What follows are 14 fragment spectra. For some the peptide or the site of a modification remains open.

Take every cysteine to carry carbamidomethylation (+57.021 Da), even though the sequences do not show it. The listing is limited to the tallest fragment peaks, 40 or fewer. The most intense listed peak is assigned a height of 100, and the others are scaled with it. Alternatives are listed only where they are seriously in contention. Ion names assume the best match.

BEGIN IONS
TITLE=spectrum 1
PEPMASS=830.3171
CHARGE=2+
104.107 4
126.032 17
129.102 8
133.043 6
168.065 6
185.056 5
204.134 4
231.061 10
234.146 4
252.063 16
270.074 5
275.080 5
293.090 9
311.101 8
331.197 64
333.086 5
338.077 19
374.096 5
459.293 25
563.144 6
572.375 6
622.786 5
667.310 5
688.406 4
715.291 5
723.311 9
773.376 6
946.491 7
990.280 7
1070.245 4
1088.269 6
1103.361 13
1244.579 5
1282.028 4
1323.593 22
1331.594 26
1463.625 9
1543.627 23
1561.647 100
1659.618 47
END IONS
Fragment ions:
y1-H2O	129.102
b2	231.061
y2	234.146
y3	331.197
y4	459.293
y5	572.375
y11-H3PO4++	622.786
y12++	715.291
b9-H3PO4	990.280
b9-H2O	1070.245
b10-H3PO4	1103.361
y12-H3PO4	1331.594
prec	1659.618
Likeliest peptide: DDSDS(+79.97)DEEDIKPSK (good)
Modified residues: phosphorylation on S5; Explained intensity: 41%

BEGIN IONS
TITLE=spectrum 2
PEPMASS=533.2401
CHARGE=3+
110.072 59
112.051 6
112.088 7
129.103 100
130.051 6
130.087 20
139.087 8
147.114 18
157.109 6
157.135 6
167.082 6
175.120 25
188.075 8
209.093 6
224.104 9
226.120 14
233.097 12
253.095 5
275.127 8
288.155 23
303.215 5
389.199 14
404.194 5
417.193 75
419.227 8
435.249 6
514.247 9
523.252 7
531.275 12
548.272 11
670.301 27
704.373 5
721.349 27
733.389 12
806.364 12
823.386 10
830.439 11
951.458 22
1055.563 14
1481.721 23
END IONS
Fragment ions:
imm. R-NH3	112.088
y1-H2O	129.103
y1-NH3	130.087
y1	147.114
a3	389.199
b3	417.193
y4	419.227
b4	514.247
y5	548.272
b6-H3PO4	670.301
y7	733.389
y8	830.439
Likeliest peptide: RMEPSS(+79.97)PGKETGNK (fair); alternatively RMEPS(+79.97)SPGKETGNK (speculative)
Same sequence; the site is what is uncertain.

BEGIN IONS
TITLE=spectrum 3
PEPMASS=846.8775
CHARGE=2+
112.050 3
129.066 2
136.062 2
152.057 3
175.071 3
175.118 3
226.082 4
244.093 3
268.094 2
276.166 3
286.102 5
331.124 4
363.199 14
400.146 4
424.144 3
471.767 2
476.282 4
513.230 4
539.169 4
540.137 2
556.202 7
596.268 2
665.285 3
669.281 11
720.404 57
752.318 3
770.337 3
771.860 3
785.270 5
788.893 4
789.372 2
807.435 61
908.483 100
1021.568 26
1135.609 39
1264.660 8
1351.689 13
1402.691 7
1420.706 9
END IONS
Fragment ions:
b2	175.071
y1	175.118
b3-H3PO4	244.093
y2	276.166
b4-H3PO4	331.124
y3	363.199
y4	476.282
b5-H2O	540.137
y6	720.404
b7	785.270
y7	807.435
y8	908.483
y9	1021.568
y10	1135.609
y11	1264.660
y12	1351.689
y13-H3PO4	1420.706
Likeliest peptide: SSS(+79.97)SENLTSPFLSTR (good)
Modified residues: phosphorylation on S3; Explained intensity: 81%

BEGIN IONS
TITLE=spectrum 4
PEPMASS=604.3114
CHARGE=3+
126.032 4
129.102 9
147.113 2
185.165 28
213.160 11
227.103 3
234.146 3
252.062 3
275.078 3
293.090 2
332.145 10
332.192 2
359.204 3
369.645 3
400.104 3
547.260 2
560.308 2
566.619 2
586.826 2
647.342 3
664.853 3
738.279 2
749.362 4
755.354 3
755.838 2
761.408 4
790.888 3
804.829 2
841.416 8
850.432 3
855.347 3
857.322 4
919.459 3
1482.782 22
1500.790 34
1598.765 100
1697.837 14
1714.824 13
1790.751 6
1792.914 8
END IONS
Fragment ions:
y1-H2O	129.102
y1	147.113
a2	185.165
b2	213.160
y2	234.146
y15+++	566.619
y10++	586.826
y12-H3PO4++	664.853
y13++	749.362
y14-H2O++	790.888
y14-H3PO4	1500.790
y14	1598.765
y15	1697.837
Likeliest peptide: IVTASS(+79.97)PVKEKEEVSK (fair); alternatively IVTAS(+79.97)SPVKEKEEVSK (speculative)
Same sequence; the site is what is uncertain.

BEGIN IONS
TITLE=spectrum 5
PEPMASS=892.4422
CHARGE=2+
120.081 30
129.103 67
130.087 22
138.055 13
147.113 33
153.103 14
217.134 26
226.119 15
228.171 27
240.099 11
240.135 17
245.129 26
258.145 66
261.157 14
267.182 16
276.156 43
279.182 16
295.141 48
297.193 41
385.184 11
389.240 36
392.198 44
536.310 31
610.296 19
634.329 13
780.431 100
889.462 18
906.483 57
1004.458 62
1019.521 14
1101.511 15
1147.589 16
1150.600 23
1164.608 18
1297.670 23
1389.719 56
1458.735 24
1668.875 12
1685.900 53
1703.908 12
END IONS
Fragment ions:
imm. F	120.081
y1-H2O	129.103
y1-NH3	130.087
y1	147.113
internal PF-CO	217.134
internal PQ	226.119
b2	228.171
internal PF	245.129
y2-H2O	258.145
y2	276.156
b3-H3PO4	297.193
internal QQQ	385.184
y3	389.240
internal PFF	392.198
y4	536.310
internal PQQQQ	610.296
internal PFFIE	634.329
y6	780.431
b8-H3PO4	906.483
b8	1004.458
y8-NH3	1019.521
b9	1101.511
y9-NH3	1147.589
b10-H3PO4	1150.600
y9	1164.608
b11-H3PO4	1297.670
y11	1389.719
y12-H3PO4	1458.735
Likeliest peptide: KVS(+79.97)PQQQQPFFIEK (firm)
Modified residues: phosphorylation on S3; Explained intensity: 80%

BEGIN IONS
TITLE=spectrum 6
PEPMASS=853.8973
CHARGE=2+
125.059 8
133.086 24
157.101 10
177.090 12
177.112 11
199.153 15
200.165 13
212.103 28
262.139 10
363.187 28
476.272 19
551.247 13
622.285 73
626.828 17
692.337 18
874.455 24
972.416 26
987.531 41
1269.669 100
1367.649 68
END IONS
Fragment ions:
internal PN	212.103
y2	262.139
y3	363.187
y4	476.272
b5	551.247
b6	622.285
y6	692.337
y8-H3PO4	874.455
y8	972.416
y9-H3PO4	987.531
y12-H3PO4	1269.669
y12	1367.649
Likeliest peptide: (-17.03)-QDLPNALS(+79.97)ITDITDK (good)
Modified residues: cyclisation to pyroglutamate on the N-terminus and phosphorylation on S8; Explained intensity: 80%

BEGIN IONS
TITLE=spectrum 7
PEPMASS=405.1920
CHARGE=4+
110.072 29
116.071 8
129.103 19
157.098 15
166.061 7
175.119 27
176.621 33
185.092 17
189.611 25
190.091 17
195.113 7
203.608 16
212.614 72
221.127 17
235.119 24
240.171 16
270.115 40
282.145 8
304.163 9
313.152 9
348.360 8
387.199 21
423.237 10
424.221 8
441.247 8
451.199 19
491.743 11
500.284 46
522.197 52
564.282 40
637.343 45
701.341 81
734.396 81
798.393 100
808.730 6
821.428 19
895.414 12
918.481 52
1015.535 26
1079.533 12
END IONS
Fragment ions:
imm. H	110.072
b2++	129.103
internal PS-CO	157.098
y1	175.119
internal PS	185.092
internal PP	195.113
b4-H3PO4++	221.127
internal PH	235.119
b2-NH3	240.171
b4++	270.115
internal PPS	282.145
y2	304.163
y3-CH4SO	387.199
b4-H3PO4	441.247
y3	451.199
y8++	491.743
y4-CH4SO	500.284
b4-NH3	522.197
y4	564.282
y5-CH4SO	637.343
y5	701.341
y6-CH4SO	734.396
y6	798.393
y7-CH4SO	821.428
y8-CH4SO	918.481
y9-CH4SO	1015.535
y9	1079.533
Likeliest peptide: KKS(+79.97)DPPSPHIM(+15.99)ER (firm)
Modified residues: phosphorylation on S3 and oxidation on M11; Explained intensity: 78%

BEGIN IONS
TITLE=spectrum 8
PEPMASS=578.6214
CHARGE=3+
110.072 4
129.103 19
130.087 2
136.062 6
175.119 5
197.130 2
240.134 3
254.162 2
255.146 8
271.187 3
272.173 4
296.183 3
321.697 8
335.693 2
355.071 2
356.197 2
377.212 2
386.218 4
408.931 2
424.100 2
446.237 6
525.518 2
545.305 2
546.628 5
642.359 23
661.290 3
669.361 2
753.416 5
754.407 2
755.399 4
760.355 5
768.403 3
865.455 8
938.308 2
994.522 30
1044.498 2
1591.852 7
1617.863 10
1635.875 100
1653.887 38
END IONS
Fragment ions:
y1	175.119
b4++	254.162
y2-NH3	255.146
y2	272.173
b2-NH3	296.183
b5++	335.693
y7-H3PO4++	356.197
b6-H2O++	377.212
b6++	386.218
y4	446.237
y5	545.305
y6	642.359
b6-H2O	753.416
b6-NH3	754.407
y8-H3PO4	768.403
y9-H3PO4	865.455
b9-H3PO4	994.522
Likeliest peptide: RRPPYTPGS(+79.97)PVSSPR (firm)
Modified residues: phosphorylation on S9; Explained intensity: 33%

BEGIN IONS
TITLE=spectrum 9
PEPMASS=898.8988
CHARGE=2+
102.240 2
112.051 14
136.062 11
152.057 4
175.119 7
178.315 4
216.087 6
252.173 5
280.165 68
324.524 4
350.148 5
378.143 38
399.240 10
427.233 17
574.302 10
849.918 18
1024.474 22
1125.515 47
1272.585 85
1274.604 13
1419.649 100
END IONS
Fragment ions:
y1	175.119
b3-H3PO4	280.165
a3	350.148
b3	378.143
b4-H3PO4	427.233
b5-H3PO4	574.302
prec-H3PO4++	849.918
y8	1024.474
y9	1125.515
y10	1272.585
y11	1419.649
Likeliest peptide: S(+79.97)PLFFTSNENEYLR (good)
Modified residues: phosphorylation on S1; Explained intensity: 85%

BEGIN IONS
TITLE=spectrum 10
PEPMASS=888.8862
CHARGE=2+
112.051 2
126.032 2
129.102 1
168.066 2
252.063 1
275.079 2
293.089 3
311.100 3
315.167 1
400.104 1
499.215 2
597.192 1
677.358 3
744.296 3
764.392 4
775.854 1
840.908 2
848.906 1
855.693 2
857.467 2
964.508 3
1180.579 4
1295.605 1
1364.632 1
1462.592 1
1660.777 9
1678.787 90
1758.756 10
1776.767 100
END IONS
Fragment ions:
b3	315.167
b5-H3PO4	499.215
b5	597.192
y7	677.358
y8	764.392
y16-H3PO4++	775.854
y10	964.508
y12	1180.579
y13	1295.605
y14-H3PO4	1364.632
y14	1462.592
prec	1776.767
Likeliest peptide: KADS(+79.97)DSESLSGGSLTSR (good)
Modified residues: phosphorylation on S4; Explained intensity: 48%

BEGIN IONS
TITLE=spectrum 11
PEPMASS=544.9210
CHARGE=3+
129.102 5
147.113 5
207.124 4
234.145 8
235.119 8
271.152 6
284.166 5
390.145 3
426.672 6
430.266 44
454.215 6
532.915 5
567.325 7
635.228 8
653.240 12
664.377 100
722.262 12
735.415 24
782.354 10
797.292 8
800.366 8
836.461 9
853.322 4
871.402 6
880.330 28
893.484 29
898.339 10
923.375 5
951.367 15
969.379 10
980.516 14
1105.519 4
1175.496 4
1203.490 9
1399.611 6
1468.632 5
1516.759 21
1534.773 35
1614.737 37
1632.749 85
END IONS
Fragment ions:
y1-H2O	129.102
y1	147.113
y4-NH3++	207.124
y2	234.145
internal PH	235.119
b2	271.152
y5++	284.166
b7-H2O++	390.145
y4	430.266
b4-H3PO4	454.215
y5	567.325
b5-H2O	635.228
b5	653.240
y6	664.377
b6-H2O	722.262
y7	735.415
b7	797.292
b8-H3PO4	800.366
y8	836.461
b9-H3PO4	871.402
b8-H2O	880.330
y9	893.484
b8	898.339
b9-H2O	951.367
b9	969.379
y10	980.516
b11-H3PO4	1105.519
a11	1175.496
b11	1203.490
b13	1399.611
b14-H2O	1468.632
prec	1632.749
Likeliest peptide: RNS(+79.97)NTSGTAPHPVSK (firm)
Modified residues: phosphorylation on S3; Explained intensity: 81%

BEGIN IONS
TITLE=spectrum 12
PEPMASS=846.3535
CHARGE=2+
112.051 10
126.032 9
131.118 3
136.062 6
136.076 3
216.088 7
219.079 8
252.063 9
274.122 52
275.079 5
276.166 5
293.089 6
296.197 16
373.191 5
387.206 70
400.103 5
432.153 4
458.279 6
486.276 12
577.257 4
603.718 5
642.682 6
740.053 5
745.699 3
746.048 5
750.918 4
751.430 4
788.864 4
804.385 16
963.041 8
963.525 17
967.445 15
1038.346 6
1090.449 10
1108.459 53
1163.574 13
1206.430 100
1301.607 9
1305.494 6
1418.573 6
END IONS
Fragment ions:
b2	274.122
internal CIV	373.191
b3	387.206
a4	458.279
b4	486.276
y11++	603.718
y9	1038.346
y11-H3PO4	1108.459
y11	1206.430
y12	1305.494
y13	1418.573
Likeliest peptide: LCIVPASESCSSSS(+79.97)K (speculative); alternatively LCIVPASESCSSS(+79.97)SK (speculative); alternatively LCIVPASESCSS(+79.97)SSK (speculative); alternatively LCIVPASES(+79.97)CSSSSK (speculative)
Same sequence; the site is what is uncertain.

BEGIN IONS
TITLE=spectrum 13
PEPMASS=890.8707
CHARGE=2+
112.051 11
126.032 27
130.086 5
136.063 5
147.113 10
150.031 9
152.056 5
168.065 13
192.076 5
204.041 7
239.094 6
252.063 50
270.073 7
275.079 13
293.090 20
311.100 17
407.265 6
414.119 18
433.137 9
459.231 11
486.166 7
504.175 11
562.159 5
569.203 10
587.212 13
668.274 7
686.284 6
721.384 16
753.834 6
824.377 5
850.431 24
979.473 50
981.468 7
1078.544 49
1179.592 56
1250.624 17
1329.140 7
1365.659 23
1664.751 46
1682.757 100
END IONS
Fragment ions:
y1-NH3	130.086
y1	147.113
y3	407.265
b4-H3PO4	433.137
b5-H3PO4	504.175
y6	721.384
y7	850.431
y8	979.473
y9	1078.544
y10	1179.592
y11	1250.624
y12	1365.659
Likeliest peptide: S(+79.97)TM(+15.99)DATVEEGQEFIK (fair); alternatively ST(+79.97)M(+15.99)DATVEEGQEFIK (speculative)
Same sequence; the site is what is uncertain.

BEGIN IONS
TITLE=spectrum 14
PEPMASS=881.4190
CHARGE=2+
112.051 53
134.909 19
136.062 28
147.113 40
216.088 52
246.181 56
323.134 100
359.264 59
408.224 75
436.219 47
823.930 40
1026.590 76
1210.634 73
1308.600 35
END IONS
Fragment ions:
y1	147.113
y2	246.181
b3-H2O	323.134
y3	359.264
b4-H2O	436.219
y9	1026.590
y11-H3PO4	1210.634
y11	1308.600
Likeliest peptide: EPNLDS(+79.97)PNIEDVIVK (good)
Modified residues: phosphorylation on S6; Explained intensity: 65%

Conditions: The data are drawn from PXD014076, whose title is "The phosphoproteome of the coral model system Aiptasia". The sample analysed here came from Exaiptasia diaphana. The peptides come from proteins digested with trypsin. The peak lists were processed by MaxQuant, which moves fragments of known charge to their 1+ m/z.